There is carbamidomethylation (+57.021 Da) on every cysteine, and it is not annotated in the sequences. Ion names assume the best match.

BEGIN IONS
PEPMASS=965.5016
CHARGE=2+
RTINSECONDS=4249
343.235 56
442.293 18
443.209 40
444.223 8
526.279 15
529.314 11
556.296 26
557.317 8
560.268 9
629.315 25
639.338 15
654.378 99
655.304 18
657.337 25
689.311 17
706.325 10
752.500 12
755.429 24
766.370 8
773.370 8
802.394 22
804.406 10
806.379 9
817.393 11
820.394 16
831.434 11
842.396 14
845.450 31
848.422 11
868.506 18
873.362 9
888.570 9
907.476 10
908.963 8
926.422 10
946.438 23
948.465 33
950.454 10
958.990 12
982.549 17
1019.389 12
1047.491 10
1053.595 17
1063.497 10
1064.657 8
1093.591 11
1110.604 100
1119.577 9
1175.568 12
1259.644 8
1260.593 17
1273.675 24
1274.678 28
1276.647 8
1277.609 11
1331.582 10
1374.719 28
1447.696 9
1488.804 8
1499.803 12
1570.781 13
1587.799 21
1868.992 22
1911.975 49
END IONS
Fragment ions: 343.235 y3 +PVK; 442.293 y4 +V; 557.317 y5 +D; 654.378 y6 +P; 755.429 y7 +T; 868.506 y8 +L; 982.549 y9 +N; 1053.595 y10 +A; 1110.604 y11 +G; 1273.675 y12 +Y; 1374.719 y13 +T; 908.963 y17 2+; 443.209 b4; 556.296 b5 +L; 657.337 b6 +T; 820.394 b7 +Y; 948.465 b9 +GA; 1175.568 b11 +NL; 1276.647 b12 +T; 1587.799 b15 +PDV; 1093.591 y11-NH3; 639.338 b6-H2O; 802.394 b7-H2O; 1570.781 b15-NH3; 1274.678 y12 isotope
Call: LEAELTYGANLTPDVPVK
Reliability: 99%
PTMs: none; Elemental formula: C87H140N20O29; Share of listed intensity explained: 57%; Cleavages seen: 13 of 17

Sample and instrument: The protease used was trypsin. Recorded on timsTOF Pro.